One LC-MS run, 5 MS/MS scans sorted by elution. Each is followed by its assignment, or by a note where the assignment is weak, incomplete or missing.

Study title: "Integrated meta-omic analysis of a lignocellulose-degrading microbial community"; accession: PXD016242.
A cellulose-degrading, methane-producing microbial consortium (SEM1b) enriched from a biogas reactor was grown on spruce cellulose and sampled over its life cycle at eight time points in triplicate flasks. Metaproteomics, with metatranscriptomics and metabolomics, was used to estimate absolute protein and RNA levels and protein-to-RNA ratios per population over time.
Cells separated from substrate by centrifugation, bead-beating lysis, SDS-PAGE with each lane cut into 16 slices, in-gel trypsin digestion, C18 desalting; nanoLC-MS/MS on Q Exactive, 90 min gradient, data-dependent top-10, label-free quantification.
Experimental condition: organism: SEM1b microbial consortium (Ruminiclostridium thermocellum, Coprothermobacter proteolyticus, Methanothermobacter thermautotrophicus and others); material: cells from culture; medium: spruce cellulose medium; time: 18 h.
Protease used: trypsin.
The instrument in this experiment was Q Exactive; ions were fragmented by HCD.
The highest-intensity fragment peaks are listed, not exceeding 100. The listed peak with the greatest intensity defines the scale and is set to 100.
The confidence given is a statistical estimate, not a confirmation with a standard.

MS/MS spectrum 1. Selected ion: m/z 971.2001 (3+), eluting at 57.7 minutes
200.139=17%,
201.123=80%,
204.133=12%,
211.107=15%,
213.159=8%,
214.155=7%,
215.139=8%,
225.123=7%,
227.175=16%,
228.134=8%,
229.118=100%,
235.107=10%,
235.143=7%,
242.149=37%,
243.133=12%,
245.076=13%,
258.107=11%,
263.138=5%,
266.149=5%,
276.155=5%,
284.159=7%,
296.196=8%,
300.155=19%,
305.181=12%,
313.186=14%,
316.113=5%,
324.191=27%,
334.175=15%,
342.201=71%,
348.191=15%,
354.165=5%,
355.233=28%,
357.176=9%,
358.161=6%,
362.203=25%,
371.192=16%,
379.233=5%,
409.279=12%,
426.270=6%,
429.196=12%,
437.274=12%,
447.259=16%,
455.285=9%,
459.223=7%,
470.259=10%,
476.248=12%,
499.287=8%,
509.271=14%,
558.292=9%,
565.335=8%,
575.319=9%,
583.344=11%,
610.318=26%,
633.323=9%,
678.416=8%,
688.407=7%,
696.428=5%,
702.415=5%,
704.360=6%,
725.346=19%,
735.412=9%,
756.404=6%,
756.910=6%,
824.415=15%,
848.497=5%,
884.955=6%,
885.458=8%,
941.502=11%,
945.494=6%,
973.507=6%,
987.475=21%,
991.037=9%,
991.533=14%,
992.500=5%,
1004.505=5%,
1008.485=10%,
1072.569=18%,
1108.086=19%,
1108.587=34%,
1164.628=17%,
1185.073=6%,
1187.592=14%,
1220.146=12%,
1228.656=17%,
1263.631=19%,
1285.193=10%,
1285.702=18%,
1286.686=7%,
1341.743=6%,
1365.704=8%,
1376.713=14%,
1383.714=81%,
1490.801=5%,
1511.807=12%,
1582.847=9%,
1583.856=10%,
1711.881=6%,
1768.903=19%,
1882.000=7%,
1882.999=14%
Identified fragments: 204.133 (y2 +GK) | 305.181 (y3 +T) | 362.203 (y4 +G) | 509.271 (y5 +F) | 610.318 (y6 +T) | 725.346 (y7 +D) | 824.415 (y8 +V) | 987.475 (y9 +Y) | 1187.592 (y11 +SI) | 1383.714 (y13 +PV) | 1511.807 (y14 +K) | 756.404 (y14^2) | 1582.847 (y15 +A) | 1711.881 (y16 +E) | 1768.903 (y17 +G) | 884.955 (y17^2) | 1882.000 (y18 +I) | 941.502 (y18^2) | 991.037 (y19^2 +V) | 1072.569 (y20^2 +Y) | 1108.086 (y21^2 +A) | 1164.628 (y22^2 +L) | 1228.656 (y23^2 +Q) | 1285.193 (y24^2 +I) | 1341.743 (y25^2 +L) | 229.118 (b2 +EV) | 342.201 (b3 +L) | 455.285 (b4 +I) | 583.344 (b5 +Q) | 696.428 (b6 +L) | 1365.704 (y13-H2O) | 1220.146 (y23-NH3^2) | 211.107 (b2-H2O) | 324.191 (b3-H2O) | 437.274 (b4-H2O) | 565.335 (b5-H2O) | 678.416 (b6-H2O) | 201.123 (a2) | 200.139 (int(AK)) | 213.159 (int(VL)) | 214.155 (int(IQ-CO)) | 227.175 (int(LI)) | 235.107 (int(AY)) | 235.143 (int(YV-CO)) | 242.149 (int(IQ)) | 258.107 (int(GEA)) | 263.138 (int(YV)) | 266.149 (int(PVS-H2O)) | 284.159 (int(PVS)) | 300.155 (int(IGE)) | 313.186 (int(QLA)) | 334.175 (int(AYV)) | 348.191 (int(LAY)) | 355.233 (int(LIQ)) | 371.192 (int(IGEA)) | 426.270 (int(IQLA)) | 447.259 (int(LAYV)) | 476.248 (int(QLAY)) | 756.910 (y14^2+i) | 885.458 (y17^2+i) | 991.533 (y19^2+i) | 1108.587 (y21^2+i) | 1285.702 (y24^2+i) | 1583.856 (y15+i) | 1882.999 (y18+i)
Plausible peptides:
1) EVLIQLAYVIGEAKPVSIYVDTFGTGK picked at isotope +1 | 99%
Modifications: none
Molecular formula: C136H216N30O40
Matched intensity: 80%

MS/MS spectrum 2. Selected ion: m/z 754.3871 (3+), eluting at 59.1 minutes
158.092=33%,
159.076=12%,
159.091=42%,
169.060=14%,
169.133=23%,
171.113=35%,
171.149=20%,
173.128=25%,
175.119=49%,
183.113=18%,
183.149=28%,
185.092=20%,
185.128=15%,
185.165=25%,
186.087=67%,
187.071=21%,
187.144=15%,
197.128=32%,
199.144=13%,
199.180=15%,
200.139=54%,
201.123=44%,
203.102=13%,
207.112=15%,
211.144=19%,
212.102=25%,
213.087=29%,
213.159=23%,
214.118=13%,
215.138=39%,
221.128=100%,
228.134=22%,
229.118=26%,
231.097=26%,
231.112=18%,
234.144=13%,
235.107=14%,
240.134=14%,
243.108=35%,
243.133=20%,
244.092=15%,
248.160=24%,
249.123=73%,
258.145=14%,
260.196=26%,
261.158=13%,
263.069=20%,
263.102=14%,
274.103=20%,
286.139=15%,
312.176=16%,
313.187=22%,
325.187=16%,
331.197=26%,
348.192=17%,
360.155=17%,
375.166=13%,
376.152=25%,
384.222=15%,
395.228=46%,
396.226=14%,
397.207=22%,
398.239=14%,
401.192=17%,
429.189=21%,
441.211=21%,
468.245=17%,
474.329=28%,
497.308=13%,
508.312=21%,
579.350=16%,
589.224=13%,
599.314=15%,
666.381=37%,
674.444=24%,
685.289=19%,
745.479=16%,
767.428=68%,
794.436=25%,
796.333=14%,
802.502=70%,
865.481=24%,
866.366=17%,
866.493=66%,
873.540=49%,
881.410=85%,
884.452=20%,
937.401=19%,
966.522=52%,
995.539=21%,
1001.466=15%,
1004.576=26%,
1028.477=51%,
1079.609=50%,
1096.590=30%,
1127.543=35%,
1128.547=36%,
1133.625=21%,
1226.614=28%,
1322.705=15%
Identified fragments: 175.119 (y1 +R) | 312.176 (y2 +H) | 685.289 (y5 +EDE) | 881.410 (y7 +PV) | 441.211 (y7^2) | 1028.477 (y8 +F) | 1127.543 (y9 +V) | 1226.614 (y10 +V) | 171.113 (b2 +AV) | 158.092 (y1-NH3) | 1128.547 (y9+i)
Plausible peptides:
1) AVFDLLDM(+15.99)IVVFPVEDEHR picked at isotope +1 | 90%
Modifications: oxidation on M8
Molecular formula: C103H158N24O31S
Matched intensity: 15%

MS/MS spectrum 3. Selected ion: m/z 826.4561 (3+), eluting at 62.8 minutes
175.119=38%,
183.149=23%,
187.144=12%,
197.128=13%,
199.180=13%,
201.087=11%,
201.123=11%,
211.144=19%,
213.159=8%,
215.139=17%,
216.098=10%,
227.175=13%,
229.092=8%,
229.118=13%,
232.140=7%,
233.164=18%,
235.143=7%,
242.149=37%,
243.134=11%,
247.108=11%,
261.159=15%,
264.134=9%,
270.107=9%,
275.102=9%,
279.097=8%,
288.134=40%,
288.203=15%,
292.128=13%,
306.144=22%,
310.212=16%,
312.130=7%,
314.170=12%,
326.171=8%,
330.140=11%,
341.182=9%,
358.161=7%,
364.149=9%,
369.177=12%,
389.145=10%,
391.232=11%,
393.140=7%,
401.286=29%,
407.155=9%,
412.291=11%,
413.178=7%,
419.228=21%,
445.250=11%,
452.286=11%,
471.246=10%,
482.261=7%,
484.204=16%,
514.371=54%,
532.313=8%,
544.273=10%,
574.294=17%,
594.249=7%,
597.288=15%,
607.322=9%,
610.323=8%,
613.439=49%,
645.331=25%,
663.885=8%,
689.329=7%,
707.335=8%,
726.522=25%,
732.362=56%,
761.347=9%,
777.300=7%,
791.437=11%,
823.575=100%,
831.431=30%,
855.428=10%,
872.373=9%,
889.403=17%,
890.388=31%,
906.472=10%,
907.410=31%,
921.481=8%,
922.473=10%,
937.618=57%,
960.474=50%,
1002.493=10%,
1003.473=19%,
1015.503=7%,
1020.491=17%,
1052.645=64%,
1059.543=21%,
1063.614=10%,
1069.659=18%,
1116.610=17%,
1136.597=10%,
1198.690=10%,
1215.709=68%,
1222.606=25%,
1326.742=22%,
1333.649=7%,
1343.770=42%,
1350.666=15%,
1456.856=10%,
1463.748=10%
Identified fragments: 175.119 (y1 +R) | 288.203 (y2 +L) | 401.286 (y3 +L) | 514.371 (y4 +I) | 613.439 (y5 +V) | 726.522 (y6 +L) | 823.575 (y7 +P) | 412.291 (y7^2) | 937.618 (y8 +N) | 1052.645 (y9 +D) | 1215.709 (y10 +Y) | 1343.770 (y11 +Q) | 1456.856 (y12 +I) | 215.139 (b2 +IT) | 544.273 (b5 +NNT) | 707.335 (b6 +Y) | 907.410 (b8 +AE) | 1020.491 (b9 +I) | 1198.690 (y10-NH3) | 1326.742 (y11-NH3) | 197.128 (b2-H2O) | 689.329 (b6-H2O) | 761.347 (b7-NH3) | 889.403 (b8-H2O) | 890.388 (b8-NH3) | 1002.493 (b9-H2O) | 1003.473 (b9-NH3) | 187.144 (a2) | 183.149 (int(PL-CO)) | 199.180 (int(II-CO)) | 201.087 (int(AE)) | 211.144 (int(PL)) | 213.159 (int(LV)) | 216.098 (int(TN)) | 227.175 (int(II)) | 229.092 (int(NN)) | 242.149 (int(IQ)) | 243.134 (int(EI)) | 264.134 (int(QY-CO)) | 279.097 (int(YD)) | 292.128 (int(QY)) | 310.212 (int(PLV)) | 312.130 (int(TNN-H2O)) | 314.170 (int(AEI)) | 330.140 (int(TNN)) | 364.149 (int(YAE)) | 393.140 (int(YDN)) | 407.155 (int(QYD))
Plausible peptides:
1) ITNNTYAEIIQYDNPLVILLR picked at isotope +1 | 99%
Modifications: none
Molecular formula: C113H182N28O34
Matched intensity: 59%

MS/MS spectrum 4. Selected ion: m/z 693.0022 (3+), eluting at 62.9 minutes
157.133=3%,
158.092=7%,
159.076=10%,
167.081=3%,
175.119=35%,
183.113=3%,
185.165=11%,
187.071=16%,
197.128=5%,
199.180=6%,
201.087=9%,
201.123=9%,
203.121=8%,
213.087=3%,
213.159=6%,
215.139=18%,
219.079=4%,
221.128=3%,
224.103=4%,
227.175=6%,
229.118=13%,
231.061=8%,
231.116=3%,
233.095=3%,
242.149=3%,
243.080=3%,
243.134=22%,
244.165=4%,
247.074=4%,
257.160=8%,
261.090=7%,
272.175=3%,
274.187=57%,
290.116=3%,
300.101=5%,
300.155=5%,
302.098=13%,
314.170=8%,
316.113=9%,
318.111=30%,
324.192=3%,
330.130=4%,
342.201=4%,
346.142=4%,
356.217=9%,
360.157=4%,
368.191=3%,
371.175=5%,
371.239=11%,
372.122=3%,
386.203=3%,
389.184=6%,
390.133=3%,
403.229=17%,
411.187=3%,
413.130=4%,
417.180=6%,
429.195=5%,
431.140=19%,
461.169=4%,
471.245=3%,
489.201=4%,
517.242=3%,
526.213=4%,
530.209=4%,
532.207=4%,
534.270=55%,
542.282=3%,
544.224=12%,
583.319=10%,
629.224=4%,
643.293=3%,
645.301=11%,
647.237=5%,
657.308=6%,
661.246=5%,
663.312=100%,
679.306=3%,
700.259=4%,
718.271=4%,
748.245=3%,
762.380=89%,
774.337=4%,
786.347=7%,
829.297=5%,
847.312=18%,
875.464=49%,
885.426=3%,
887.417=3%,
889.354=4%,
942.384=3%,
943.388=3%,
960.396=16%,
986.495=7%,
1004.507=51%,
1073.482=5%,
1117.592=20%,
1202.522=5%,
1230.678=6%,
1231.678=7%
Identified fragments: 175.119 (y1 +R) | 274.187 (y2 +V) | 403.229 (y3 +E) | 534.270 (y4 +M) | 663.312 (y5 +E) | 762.380 (y6 +V) | 875.464 (y7 +L) | 1004.507 (y8 +E) | 1117.592 (y9 +I) | 1230.678 (y10 +L) | 187.071 (b2 +AD) | 318.111 (b3 +M) | 417.180 (b4 +V) | 532.207 (b5 +D) | 647.237 (b6 +D) | 718.271 (b7 +A) | 847.312 (b8 +E) | 960.396 (b9 +L) | 1073.482 (b10 +I) | 1202.522 (b11 +E) | 158.092 (y1-NH3) | 257.160 (y2-NH3) | 386.203 (y3-NH3) | 517.242 (y4-NH3) | 645.301 (y5-H2O) | 986.495 (y8-H2O) | 300.101 (b3-H2O) | 629.224 (b6-H2O) | 700.259 (b7-H2O) | 829.297 (b8-H2O) | 942.384 (b9-H2O) | 159.076 (a2) | 290.116 (a3) | 389.184 (a4) | 185.165 (int(LV-CO)) | 199.180 (int(LI-CO)) | 201.087 (int(AE)) | 201.123 (int(VE-CO)) | 203.121 (int(MV-CO)) | 213.159 (int(LV)) | 215.139 (int(EL-CO)) | 219.079 (int(DM-CO)) | 227.175 (int(LI)) | 229.118 (int(VE)) | 231.061 (int(DD)) | 231.116 (int(MV)) | 233.095 (int(EM-CO)) | 243.080 (int(EM-H2O)) | 243.134 (int(EL)) | 247.074 (int(DM)) | 261.090 (int(EM)) | 302.098 (int(DDA)) | 314.170 (int(AEL)) | 316.113 (int(DAE)) | 324.192 (int(ELV-H2O)) | 330.130 (int(VDD)) | 342.201 (int(ELV)) | 346.142 (int(DMV)) | 356.217 (int(ELI)) | 360.157 (int(VEM)) | 372.122 (int(EME-H2O)) | 390.133 (int(EME)) | 429.195 (int(DAEL)) | 431.140 (int(DDAE)) | 461.169 (int(DMVD)) | 471.245 (int(ELVE)) | 489.201 (int(VEME)) | 943.388 (b9-H2O+i) | 1231.678 (y10+i)
Plausible peptides:
1) ADMVDDAELIELVEMEVR | 75%

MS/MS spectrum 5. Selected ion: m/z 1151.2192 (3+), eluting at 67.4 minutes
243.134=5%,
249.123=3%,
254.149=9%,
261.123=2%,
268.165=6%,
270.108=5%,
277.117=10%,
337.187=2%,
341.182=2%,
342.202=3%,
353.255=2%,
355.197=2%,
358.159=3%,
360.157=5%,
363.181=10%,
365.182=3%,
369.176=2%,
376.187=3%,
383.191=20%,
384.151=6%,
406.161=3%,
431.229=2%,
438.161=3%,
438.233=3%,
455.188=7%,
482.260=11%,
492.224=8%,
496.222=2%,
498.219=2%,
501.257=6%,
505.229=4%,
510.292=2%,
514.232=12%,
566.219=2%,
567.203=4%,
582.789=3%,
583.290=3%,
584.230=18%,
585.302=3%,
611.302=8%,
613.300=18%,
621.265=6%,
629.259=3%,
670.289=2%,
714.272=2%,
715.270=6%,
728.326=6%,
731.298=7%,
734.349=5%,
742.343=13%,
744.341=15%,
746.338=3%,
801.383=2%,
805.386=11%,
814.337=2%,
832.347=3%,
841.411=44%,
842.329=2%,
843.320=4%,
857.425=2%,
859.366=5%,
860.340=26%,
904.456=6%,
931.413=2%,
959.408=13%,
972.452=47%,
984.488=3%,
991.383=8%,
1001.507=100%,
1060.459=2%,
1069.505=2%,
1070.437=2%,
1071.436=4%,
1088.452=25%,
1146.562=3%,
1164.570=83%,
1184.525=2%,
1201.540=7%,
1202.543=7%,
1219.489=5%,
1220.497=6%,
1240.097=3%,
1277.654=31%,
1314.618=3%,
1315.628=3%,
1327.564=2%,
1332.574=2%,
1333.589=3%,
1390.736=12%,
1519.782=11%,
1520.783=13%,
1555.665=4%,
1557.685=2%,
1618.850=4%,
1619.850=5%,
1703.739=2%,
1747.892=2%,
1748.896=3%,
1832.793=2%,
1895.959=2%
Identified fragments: 363.181 (y3 +GMR) | 492.224 (y4 +E) | 621.265 (y5 +E) | 734.349 (y6 +L) | 805.386 (y7 +A) | 904.456 (y8 +V) | 1001.507 (y9 +P) | 501.257 (y9^2) | 1164.570 (y10 +Y) | 582.789 (y10^2) | 1277.654 (y11 +I) | 1390.736 (y12 +L) | 1519.782 (y13 +E) | 1618.850 (y14 +V) | 1747.892 (y15 +E) | 383.191 (b4) | 482.260 (b5 +V) | 611.302 (b6 +E) | 742.343 (b7 +M) | 841.411 (b8 +V) | 972.452 (b9 +M) | 1069.505 (b10 +P) | 1555.665 (b15) | 984.488 (y9-NH3) | 1146.562 (y10-H2O) | 365.182 (b4-H2O) | 355.197 (a4) | 243.134 (int(EL)) | 249.123 (int(EF-CO)) | 254.149 (int(PGV)) | 261.123 (int(YP)) | 268.165 (int(PVA)) | 270.108 (int(DPG)) | 277.117 (int(EF)) | 342.202 (int(VEL)) | 358.159 (int(EVE)) | 360.157 (int(VEM)) | 369.176 (int(DPGV)) | 376.187 (int(FEV)) | 384.151 (int(PGDN)) | 406.161 (int(EFE)) | 431.229 (int(YPVA)) | 455.188 (int(PGDNA)) | 505.229 (int(EFEV)) | 510.292 (int(PVALE)) | 514.232 (int(PGVEM)) | 584.230 (int(PGDNAE)) | 613.300 (int(PGVEMV)) | 583.290 (y10^2+i) | 1520.783 (y13+i) | 1619.850 (y14+i) | 1748.896 (y15+i)
Plausible peptides:
1) LDPGVEMVMPGDNAEFEVELIYPVALEEGMR picked at isotope +2 | 90%
2) LDPGVEMVMPGDN(+0.98)AEFEVELIYPVALEEGMR picked at isotope +1 | 10%
Modifications: none
Molecular formula: C152H237N35O50S3
Matched intensity: 73%